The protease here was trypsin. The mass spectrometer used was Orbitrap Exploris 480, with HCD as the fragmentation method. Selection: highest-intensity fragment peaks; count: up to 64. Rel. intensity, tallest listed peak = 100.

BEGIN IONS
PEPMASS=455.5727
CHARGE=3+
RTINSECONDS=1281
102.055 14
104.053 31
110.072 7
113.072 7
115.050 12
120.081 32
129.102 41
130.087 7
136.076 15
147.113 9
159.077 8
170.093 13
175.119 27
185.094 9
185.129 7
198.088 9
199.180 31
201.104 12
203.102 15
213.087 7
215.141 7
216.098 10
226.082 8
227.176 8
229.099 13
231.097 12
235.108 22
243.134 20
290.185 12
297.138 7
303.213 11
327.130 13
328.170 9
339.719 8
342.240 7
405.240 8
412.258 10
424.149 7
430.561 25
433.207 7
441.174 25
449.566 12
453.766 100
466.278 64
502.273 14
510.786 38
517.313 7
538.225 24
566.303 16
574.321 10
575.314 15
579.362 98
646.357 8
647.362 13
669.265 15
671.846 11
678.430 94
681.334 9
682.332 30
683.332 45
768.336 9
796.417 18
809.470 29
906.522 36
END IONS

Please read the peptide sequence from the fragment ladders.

Precursor m/z 455.5727, charge 3+, neutral mass 1363.696 Da.

y ions in order from the C-terminus, measured from water plus a proton (19.018):
y1 175.119: +156.101 = R
y2 303.213: +128.094 = K
y3 466.278: +163.065 = Y
y4 579.362: +113.084 = L/I
y5 678.430: +99.068 = V
y6 809.470: +131.040 = M
y7 906.522: +97.052 = P
What remains between the final y ion and the whole peptide (MH+)? 458.18 = a gap that this step does not resolve

b series read N-terminus first; origin at a proton (1.007):
b? 115.050: +114.043 = maybe N, or G + G
b? 216.098: +101.048 = T

From b 216.098, y 906.522 and the neutral mass: 243.09 = a gap that fits D + Q, or E + N, or G + W (order open)

These steps get as far as <114.043>T<243.09>PMVLYKR, leaving the gaps open. L is written for L/I.

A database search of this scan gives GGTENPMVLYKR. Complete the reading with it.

114.043: GG, 114.043 by calculation
243.09: EN, 243.086 by calculation
Calculated mass 1363.692 Da; observed 1363.696 Da.

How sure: near certain, 99%
What each peak is:
453.766  y7 2+
579.362  y4
678.430  y5
466.278  y3
510.786  y8 2+
906.522  y7
104.053  Imm-M
809.470  y6
175.119  y1
441.174  b5-H2O
538.225  b6-H2O
566.303  y9-H2O 2+
136.076  Imm-Y
203.102  TE-CO internal
575.314  y9 2+
669.265  b7-H2O
502.273  y8-NH3 2+
102.055  Imm-E
229.099  PM internal
327.130  b4-H2O
290.185  y4 2+
449.566  precursor-H2O 3+
115.050  b2
201.104  PM-CO internal
231.097  TE internal
303.213  y2
216.098  b3
328.170  PMV internal
768.336  b8-H2O
198.088  b3-H2O
405.240  y6 2+
339.719  y5 2+
159.077  GT internal
213.087  TE-H2O internal